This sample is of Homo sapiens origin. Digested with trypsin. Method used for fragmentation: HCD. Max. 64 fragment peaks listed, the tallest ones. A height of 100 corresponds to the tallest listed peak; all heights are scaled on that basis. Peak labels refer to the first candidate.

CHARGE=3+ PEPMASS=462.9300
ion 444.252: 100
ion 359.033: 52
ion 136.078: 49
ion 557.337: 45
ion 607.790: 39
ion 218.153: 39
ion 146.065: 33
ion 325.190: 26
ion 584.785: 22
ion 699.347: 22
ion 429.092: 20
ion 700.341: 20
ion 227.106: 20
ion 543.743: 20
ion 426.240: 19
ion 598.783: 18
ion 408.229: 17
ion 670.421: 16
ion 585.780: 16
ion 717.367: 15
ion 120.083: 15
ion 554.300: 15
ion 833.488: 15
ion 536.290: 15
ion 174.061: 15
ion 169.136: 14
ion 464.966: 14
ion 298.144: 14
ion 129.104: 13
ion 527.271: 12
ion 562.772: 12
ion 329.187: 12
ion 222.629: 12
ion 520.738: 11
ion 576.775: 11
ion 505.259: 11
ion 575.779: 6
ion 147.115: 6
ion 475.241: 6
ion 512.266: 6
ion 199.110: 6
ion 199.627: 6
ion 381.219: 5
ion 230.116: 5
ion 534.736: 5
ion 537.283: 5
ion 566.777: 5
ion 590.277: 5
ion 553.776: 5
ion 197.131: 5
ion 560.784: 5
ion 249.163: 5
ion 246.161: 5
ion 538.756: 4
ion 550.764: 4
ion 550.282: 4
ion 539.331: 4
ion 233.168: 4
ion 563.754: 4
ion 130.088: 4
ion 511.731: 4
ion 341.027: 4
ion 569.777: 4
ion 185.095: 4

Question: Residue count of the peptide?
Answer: 12 residues.

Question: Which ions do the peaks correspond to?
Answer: 147.115 (y1 +K), 218.153 (y2 +A), 444.252 (y4 +PE), 222.629 (y4^2+), 557.337 (y5 +L), 670.421 (y6 +L), 833.488 (y7 +Y), 230.116 (b2 +QT), 426.240 (b4 +PV), 554.300 (b5 +Q), 717.367 (b6 +Y), 129.104 (y1-18), 130.088 (y1-17), 329.187 (y3-18), 539.331 (y5-18), 408.229 (b4-18), 536.290 (b5-18), 700.341 (b6-17), 169.136 (internal PV-28), 197.131 (internal PV), 199.110 (internal TP), 227.106 (internal PE), 298.144 (internal PEA), 325.190 (internal PVQ), 136.078 (Y immonium)

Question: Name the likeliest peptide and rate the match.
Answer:
1. QTPVQYLLPEAK [confident, 99%]

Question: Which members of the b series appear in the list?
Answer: b2, b4, b5 and b6.

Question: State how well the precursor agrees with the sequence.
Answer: Theory gives m/z 462.9258; the error is then +9.1 ppm.